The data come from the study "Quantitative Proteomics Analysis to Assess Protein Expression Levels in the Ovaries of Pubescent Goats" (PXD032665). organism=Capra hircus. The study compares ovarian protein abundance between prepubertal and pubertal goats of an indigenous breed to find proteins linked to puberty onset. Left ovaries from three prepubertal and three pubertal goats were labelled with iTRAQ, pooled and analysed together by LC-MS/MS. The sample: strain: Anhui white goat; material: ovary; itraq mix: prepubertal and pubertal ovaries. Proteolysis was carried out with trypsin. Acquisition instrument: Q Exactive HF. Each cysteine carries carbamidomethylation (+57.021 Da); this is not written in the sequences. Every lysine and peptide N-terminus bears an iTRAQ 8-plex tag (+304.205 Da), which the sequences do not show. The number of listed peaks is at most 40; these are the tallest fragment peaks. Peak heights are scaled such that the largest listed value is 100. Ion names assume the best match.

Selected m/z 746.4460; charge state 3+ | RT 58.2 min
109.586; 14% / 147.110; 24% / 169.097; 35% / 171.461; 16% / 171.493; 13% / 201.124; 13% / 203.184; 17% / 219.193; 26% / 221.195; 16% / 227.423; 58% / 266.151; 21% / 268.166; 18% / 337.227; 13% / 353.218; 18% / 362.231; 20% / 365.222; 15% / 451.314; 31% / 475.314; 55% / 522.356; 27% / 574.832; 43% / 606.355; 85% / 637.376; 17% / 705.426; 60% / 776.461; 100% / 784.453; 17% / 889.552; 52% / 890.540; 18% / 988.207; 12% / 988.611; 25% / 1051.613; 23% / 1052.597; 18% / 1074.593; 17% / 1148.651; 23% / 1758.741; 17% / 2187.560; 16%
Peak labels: 169.097 [internal PA]; 201.124 [internal VT]; 266.151 [internal PPA]; 268.166 [internal PAV]; 362.231 [b1+]; 451.314 [y1+]; 475.314 [b2+]; 522.356 [y2+]; 574.832 [y8++]; 606.355 [b3+]; 637.376 [y3+]; 705.426 [b4+]; 776.461 [b5+]; 784.453 [y4+]; 889.552 [b6+]; 988.611 [b7+]; 1051.613 [y7+]; 1148.651 [y8+]
Proposed peptide: GLMVALVTPPAVFDAK (confident)
Modifications: only the fixed ones | Elemental formula: C90[13C]14H173N23[15N]2O26S | Calculated mass: 2236.3115 Da | Mass error: +2.1 ppm | Share of listed intensity explained: 67% | Bond coverage: 13 of 15 | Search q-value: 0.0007 | From protein: Annexin (ANXA3, A0A8C2NM08) | Neutral mass: 2236.316 Da | Order taken from the database: P10-V12